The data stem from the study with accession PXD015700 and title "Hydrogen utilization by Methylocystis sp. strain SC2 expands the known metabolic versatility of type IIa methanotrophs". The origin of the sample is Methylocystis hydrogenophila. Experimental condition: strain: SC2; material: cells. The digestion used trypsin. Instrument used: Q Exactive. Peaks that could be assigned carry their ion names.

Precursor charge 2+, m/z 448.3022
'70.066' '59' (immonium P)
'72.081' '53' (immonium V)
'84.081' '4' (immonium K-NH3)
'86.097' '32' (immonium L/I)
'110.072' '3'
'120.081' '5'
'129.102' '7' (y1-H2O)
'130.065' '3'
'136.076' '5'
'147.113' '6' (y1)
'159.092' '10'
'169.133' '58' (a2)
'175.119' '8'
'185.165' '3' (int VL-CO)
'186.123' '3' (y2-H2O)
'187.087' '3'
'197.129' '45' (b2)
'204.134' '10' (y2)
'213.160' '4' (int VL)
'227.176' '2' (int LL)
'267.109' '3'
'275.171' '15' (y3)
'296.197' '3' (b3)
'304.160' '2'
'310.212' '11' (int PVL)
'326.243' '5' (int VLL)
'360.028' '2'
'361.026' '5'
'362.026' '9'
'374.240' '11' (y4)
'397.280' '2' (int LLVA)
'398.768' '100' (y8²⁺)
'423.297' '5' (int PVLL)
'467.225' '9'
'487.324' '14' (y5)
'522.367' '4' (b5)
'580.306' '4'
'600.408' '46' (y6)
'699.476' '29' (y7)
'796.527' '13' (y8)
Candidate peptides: {"VPVLLVAGK": "almost certain, 99%"}
PTMs: none
Calculated monoisotopic mass: 894.5902 Da
Bond coverage: 8 of 8
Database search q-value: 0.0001
Residues the ladder does not order: none